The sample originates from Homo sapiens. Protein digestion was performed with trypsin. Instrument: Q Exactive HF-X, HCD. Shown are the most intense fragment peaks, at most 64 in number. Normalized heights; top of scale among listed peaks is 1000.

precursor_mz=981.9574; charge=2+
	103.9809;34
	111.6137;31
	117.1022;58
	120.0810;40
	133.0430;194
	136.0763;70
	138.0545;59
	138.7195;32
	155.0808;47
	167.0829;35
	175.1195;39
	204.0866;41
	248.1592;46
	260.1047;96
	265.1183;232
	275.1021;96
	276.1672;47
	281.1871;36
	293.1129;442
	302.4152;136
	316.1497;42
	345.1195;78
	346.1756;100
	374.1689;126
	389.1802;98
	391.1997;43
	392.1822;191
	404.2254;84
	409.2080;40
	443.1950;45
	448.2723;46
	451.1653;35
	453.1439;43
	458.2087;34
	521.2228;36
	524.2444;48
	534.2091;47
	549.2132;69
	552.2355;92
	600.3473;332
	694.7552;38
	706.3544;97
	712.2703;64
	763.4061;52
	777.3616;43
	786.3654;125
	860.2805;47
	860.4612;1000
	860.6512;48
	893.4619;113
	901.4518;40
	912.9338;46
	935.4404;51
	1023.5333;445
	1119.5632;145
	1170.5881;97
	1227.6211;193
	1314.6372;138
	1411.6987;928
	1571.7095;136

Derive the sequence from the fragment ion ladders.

Precursor: m/z 981.9574; charge: 2+; neutral mass: 1961.900 Da.

The y ions, taken from the C-terminus, build up from water plus a proton (19.018):
y1 175.1195: +156.1017 = R
y2 276.1672: +101.0477 = T
y3 404.2254: +128.0582 = Q
y5 600.3473: +196.1219 = a gap consistent with P + V
y6 763.4061: +163.0588 = Y
y7 860.4612: +97.0551 = P
y8 1023.5333: +163.0721 = Y
y9 1170.5881: +147.0548 = F
y10 1227.6211: +57.0330 = G
y11 1314.6372: +87.0161 = S
y12 1411.6987: +97.0615 = P
y13 1571.7095: +160.0108 = C(+57.02)
Delta (MH+ - last y): 391.20 = an unresolved gap

b ladder, read from the N-terminal end, beginning with a proton (1.007):
b2 293.1129: +292.1056 = a gap consistent with E + Y
b3 392.1822: +99.0693 = V

These steps get as far as {292.1056}VC(+57.02)PSGFYPY{196.1219}QTR, leaving the gaps open.

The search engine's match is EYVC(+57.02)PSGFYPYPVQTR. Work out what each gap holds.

292.1056 Da is EY, whose residues add up to 292.106.
196.1219 Da is PV, whose residues add up to 196.121.
Calculated mass 1961.898 Da; observed 1961.900 Da.

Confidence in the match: 99%
Labelled peaks: y1 at 175.1195, y2 at 276.1672, y3 at 404.2254, y5 at 600.3473, y6 at 763.4061, y7 at 860.4612, y8 at 1023.5333, y9 at 1170.5881, y10 at 1227.6211, y11 at 1314.6372, y12 at 1411.6987, y12++ at 706.3544, y13 at 1571.7095, y13++ at 786.3654, b2 at 293.1129, b3 at 392.1822, y13-H2O++ at 777.3616, b2-H2O at 275.1021, b3-H2O at 374.1689, b4-H2O at 534.2091, a2 at 265.1183, internal-VC(+57.02) at 260.1047, internal-PSGF at 389.1802, imm F at 120.0810, imm C(cam) at 133.0430, imm Y at 136.0763